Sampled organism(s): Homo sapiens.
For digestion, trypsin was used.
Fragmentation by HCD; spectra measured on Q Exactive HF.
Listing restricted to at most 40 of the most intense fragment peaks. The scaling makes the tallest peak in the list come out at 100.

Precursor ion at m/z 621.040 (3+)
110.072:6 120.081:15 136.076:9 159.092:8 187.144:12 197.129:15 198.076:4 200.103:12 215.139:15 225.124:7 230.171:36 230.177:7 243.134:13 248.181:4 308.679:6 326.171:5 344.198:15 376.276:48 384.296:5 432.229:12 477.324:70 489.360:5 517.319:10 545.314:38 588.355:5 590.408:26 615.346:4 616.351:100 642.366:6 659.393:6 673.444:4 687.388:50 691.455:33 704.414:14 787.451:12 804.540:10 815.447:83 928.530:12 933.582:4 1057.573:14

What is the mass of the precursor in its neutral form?
Applying (m/z − 1.00728) × 3 yields 1860.098 Da.

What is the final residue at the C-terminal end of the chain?
K (lysine).

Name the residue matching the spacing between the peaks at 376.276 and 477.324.
The gap equals 101.048 and corresponds to threonine (T), which has a residue mass of 101.048.

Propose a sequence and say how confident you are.
(tmt)-DSLAAQLEITLTK(tmt)
P(correct): 99%

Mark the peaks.
616.35: b(4), 815.45: b(6), 477.32: y(2), 687.39: b(5), 376.28: y(1), 545.31: b(3), 230.17: intact tag, 691.46: y(4), 590.41: y(3), 197.13: internal-IT-H2O, 215.14: internal-IT, 1057.57: b(8), 243.13: internal-LE, 787.45: a(6), 432.23: b(2), 928.53: b(7), 200.10: internal-AQ, 187.14: internal-IT-CO, 517.32: a(3), 804.54: y(5), 225.12: internal-LE-H2O, 659.39: a(5), 588.36: a(4), 933.58: y(6), 673.44: y(4)-H2O

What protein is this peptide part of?
Rho-associated protein kinase 2 (ROCK2, O75116), residues 909 to 921.

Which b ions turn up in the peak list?
b2, b3, b4, b5, b6, b7 and b8.

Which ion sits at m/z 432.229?
The annotation at m/z 432.229 is b(2), which stands for the first 2 residues (DS), charge 1+.

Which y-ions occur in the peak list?
y1, y2, y3, y4, y5 and y6.